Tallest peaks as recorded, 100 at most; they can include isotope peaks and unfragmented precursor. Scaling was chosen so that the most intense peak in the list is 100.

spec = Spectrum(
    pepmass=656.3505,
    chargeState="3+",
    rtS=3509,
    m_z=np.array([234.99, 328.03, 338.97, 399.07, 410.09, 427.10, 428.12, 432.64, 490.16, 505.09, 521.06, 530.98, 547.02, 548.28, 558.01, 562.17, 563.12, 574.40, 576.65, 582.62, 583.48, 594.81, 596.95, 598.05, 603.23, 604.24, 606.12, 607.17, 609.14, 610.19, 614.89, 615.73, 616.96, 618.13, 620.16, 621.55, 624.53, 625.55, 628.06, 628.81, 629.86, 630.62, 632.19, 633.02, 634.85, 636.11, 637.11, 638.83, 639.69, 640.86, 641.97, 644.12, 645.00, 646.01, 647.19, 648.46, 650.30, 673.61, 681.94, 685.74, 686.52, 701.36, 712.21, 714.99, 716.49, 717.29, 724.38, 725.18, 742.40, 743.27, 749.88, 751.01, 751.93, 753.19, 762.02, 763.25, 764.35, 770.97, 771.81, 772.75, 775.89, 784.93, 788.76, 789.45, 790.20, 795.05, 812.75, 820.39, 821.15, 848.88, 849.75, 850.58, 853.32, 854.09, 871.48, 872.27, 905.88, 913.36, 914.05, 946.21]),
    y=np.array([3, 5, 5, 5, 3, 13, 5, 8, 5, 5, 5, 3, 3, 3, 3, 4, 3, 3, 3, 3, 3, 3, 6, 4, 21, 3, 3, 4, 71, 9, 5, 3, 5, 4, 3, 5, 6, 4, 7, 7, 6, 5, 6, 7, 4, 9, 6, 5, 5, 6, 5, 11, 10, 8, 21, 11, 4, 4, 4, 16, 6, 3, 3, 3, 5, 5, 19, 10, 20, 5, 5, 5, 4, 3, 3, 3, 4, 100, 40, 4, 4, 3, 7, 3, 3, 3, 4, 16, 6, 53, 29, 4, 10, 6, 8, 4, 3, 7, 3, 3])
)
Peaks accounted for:
427.10: b5
428.12: b5 M+1
609.14: b12++ or y16+++
648.46: b13-H2O++
685.74: y11++
742.40: y12++
770.97: y13++
820.39: y14++
848.88: y15++
Putative IDs:
  AAQGVGLDYLDIPHTQIR: 99%
Mods: none
Precursor error: +1.2 ppm
Explained intensity: 36%
Bond coverage: 5 of 17
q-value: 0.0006
Neutral mass: 1966.030 Da
Stretches of unproven order: A1-Q3, D8-R18

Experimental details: Cleavage enzyme: trypsin. The method of fragmentation was CID. Expect fragment mass errors of up to 0.5 m/z.